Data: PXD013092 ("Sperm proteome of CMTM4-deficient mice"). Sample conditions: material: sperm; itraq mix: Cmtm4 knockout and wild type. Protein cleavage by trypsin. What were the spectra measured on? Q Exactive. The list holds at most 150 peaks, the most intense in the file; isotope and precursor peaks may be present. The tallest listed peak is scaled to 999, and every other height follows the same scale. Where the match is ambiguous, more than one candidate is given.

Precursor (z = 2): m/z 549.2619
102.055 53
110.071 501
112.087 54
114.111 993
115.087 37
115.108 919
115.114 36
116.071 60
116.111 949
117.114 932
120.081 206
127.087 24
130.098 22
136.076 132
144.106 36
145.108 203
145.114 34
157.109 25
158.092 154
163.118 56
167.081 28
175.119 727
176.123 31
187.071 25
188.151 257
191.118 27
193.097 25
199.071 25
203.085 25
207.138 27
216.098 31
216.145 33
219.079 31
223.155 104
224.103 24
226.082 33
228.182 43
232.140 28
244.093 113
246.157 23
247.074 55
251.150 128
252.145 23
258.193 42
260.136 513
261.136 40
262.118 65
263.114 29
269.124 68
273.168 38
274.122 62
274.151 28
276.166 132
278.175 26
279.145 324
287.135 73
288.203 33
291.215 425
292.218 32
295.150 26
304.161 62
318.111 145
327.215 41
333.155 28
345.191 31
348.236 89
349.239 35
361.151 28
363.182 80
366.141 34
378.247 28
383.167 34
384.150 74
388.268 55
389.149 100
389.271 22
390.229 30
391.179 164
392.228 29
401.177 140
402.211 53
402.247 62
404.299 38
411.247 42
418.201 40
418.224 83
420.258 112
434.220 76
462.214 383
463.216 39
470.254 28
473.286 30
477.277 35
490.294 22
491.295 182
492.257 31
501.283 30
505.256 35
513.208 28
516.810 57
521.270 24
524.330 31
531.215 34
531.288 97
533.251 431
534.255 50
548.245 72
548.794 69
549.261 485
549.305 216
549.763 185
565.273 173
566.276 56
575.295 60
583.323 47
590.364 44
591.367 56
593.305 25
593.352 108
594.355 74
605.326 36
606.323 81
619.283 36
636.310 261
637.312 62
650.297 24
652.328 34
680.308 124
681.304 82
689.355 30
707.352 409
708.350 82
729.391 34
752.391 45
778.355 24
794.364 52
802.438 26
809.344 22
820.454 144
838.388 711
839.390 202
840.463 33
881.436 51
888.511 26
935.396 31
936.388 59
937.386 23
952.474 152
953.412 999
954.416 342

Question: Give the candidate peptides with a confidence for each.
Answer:
- [+144.1021]-DMAAFNER - firm

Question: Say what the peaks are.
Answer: y1 = 175.119, y2 = 304.161, y3 = 418.201, y4 = 565.273, y5 = 636.310, y6 = 707.352, y7 = 838.388, b1 = 260.136, b2 = 391.179, b3 = 462.214, b4 = 533.251, b6 = 794.364, y1-H2O = 157.109, y1-NH3 = 158.092, y2-NH3 = 287.135, y3-NH3 = 401.177, y5-NH3 = 619.283, a1 = 232.140, a2 = 363.182, a3 = 434.220, a4 = 505.256, precursor^2 = 549.261, int MA = 203.085, int NE-CO = 216.098, int NE-H2O = 226.082, int NE = 244.093, int FN = 262.118, int MAA = 274.122, int AFN = 333.155, Imm-E = 102.055, Imm-R-NH3 = 112.087, Imm-F = 120.081, intact tag = 145.108, reporter ion = 114.111, reporter ion = 115.108, reporter ion = 115.114, reporter ion = 116.111, reporter ion = 117.114, y1 M+1 = 176.123, b3 M+1 = 463.216, b4 M+1 = 534.255, precursor^2 M+1 = 549.763, y4 M+1 = 566.276, y5 M+1 = 637.312, y6 M+1 = 708.350, y7 M+1 = 839.390